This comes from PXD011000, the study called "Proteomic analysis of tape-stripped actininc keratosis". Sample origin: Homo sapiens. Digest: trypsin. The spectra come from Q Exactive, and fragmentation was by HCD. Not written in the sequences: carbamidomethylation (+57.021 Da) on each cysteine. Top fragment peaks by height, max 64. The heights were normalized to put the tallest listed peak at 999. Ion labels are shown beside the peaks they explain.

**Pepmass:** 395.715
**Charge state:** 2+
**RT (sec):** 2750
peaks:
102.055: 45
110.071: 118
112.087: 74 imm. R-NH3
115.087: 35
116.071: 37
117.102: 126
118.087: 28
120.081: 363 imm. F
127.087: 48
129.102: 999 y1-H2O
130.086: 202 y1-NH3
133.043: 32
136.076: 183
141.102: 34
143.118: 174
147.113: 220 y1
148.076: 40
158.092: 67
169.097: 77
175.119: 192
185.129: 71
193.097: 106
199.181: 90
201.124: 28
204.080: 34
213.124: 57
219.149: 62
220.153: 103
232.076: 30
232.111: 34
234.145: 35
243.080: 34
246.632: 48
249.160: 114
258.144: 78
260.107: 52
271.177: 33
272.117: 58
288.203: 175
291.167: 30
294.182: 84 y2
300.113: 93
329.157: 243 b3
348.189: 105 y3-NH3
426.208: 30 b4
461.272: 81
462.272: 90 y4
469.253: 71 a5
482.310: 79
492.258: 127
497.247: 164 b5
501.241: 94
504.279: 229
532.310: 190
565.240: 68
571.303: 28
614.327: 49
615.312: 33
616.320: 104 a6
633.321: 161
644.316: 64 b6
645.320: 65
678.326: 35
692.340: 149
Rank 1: RGDPAFK [moderate]
Neutral mass: 789.415 Da